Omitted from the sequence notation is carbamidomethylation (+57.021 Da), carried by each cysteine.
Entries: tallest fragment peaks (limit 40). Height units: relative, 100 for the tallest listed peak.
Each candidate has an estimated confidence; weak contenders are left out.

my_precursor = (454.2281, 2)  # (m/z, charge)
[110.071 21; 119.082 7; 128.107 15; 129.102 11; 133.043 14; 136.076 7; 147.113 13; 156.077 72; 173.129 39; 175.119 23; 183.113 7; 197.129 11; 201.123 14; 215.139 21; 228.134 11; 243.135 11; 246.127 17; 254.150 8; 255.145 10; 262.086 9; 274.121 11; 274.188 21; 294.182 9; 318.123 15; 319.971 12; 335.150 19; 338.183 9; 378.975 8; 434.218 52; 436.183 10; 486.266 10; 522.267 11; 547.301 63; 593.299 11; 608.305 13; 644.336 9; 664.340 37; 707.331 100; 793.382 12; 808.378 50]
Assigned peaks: 175.119 (y_1 +R), 335.150 (y_2 +C), 434.218 (y_3 +V), 547.301 (y_4 +L), 707.331 (y_5 +C), 808.378 (y_6 +T), 201.123 (b_2 +VT), 318.123 (y_2-NH3), 183.113 (b_2-H2O), 173.129 (a_2), 246.127 (CL-CO internal), 262.086 (TC internal), 274.121 (CL internal), 133.043 (immonium C(cam))
Hits:
#1 VTCLVCR [99%]
PTMs: only the fixed ones
Molecular formula: C36H66N12O11S2
Calculated monoisotopic mass: 906.4415 Da
Precursor error: +0.1 ppm
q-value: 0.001
Observed mass: 906.442 Da
Residues whose order the peaks leave open: none

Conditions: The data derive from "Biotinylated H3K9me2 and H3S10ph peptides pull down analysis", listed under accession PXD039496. The sample is from Mus musculus. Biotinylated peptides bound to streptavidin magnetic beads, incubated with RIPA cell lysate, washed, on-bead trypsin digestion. Sample conditions: strain: EGFP-SSC cell line; material: spermatogonial stem cell lysate; treatment: H3S10ph peptide bait; time: 48 h differentiation co-culture; extract: biotin-streptavidin peptide pull-down, on-bead digest. The peptides result from digestion with trypsin. The instrument used was Orbitrap Fusion Lumos. Where isotope peaks gave a fragment's charge, it was converted to its singly charged m/z.